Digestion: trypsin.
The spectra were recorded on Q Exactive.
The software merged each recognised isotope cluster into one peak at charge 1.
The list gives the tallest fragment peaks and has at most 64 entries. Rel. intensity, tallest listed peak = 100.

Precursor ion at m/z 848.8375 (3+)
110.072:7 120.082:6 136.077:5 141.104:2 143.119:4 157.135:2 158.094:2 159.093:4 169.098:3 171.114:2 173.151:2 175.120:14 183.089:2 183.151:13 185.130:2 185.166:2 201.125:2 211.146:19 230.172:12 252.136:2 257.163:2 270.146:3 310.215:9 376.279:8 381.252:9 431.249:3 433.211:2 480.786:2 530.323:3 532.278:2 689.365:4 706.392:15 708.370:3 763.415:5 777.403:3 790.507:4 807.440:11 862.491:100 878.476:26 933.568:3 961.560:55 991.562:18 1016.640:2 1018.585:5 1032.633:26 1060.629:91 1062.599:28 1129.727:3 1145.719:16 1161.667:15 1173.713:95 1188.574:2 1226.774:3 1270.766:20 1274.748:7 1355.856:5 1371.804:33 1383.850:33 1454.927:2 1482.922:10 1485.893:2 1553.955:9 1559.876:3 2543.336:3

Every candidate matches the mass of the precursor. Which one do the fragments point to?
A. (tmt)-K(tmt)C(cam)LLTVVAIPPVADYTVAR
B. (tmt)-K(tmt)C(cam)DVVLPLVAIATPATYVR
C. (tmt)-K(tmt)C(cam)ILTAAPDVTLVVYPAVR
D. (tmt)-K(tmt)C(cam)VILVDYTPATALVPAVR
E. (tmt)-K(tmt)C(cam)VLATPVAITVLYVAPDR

Best fit: B

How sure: confident, 99%
Assignments:
mz,ion
136.077,imm. Y
141.104,PA-CO internal
143.119,VA-CO internal
157.135,AI-CO internal
158.094,y1-NH3
169.098,PA internal
171.114,VA internal
175.120,y1
183.151,LP-CO internal
185.130,AI internal
211.146,LP internal
230.172,tag ion
252.136,ATP-H2O internal
257.163,y2-NH3
270.146,ATP internal
310.215,VLP internal
381.252,PLVA internal
433.211,PATY internal
532.278,PATYV internal
689.365,y6-NH3
706.392,y6
807.440,y7
862.491,b3
878.476,y8
933.568,a4
961.560,b4
991.562,y9
1032.633,a5
1060.629,b5
1062.599,y10
1145.719,a6
1161.667,y11
1173.713,b6
1270.766,b7
1274.748,y12
1355.856,a8
1371.804,y13
1383.850,b8
1454.927,a9
1482.922,b9
1553.955,b10